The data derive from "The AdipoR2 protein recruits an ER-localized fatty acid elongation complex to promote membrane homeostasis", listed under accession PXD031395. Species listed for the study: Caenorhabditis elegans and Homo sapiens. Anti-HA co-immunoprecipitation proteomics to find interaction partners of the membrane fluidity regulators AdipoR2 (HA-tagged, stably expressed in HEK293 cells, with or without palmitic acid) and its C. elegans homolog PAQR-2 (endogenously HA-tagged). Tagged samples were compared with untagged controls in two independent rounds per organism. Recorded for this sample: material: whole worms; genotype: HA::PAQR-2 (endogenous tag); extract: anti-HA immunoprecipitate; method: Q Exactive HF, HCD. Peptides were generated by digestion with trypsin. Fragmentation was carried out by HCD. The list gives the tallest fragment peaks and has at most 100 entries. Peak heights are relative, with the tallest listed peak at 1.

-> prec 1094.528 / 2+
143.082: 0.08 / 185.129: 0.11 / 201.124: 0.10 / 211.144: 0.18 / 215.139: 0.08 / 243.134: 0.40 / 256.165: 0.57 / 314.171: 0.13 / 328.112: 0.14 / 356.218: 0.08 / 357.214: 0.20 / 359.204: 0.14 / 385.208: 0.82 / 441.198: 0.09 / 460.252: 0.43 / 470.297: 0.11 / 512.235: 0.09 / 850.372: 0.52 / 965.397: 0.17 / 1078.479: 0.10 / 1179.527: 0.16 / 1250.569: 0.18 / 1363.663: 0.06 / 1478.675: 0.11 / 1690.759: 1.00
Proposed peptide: AALEIPDDLATIDGSMDTPSR (0.99)
Molecular formula: C91H150N24O36S
Calculated monoisotopic mass: 2187.0365 Da
Explained intensity: 96%
Cleavages seen: 13 of 20
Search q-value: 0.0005
Protein match: Immunoglobulin domain and leucine-rich repeat-containing protein 2 (iglr-2, P34595)
Organism: Caenorhabditis elegans
Order not shown by the fragments: P6-D7, G14-D17, P19-R21
Annotation: 143.082 is b2, 185.129 is int(AL), 211.144 is int(IP), 215.139 is int(TI), 243.134 is int(LE), 256.165 is b3, 314.171 is int(ALE), 328.112 is int(PDD), 356.218 is int(LEI), 357.214 is a4, 359.204 is y3, 385.208 is b4, 441.198 is int(IPDD), 460.252 is y4, 512.235 is int(PDDLA), 850.372 is y8, 965.397 is y9, 1078.479 is y10, 1179.527 is y11, 1250.569 is y12, 1363.663 is y13, 1478.675 is y14, 1690.759 is y16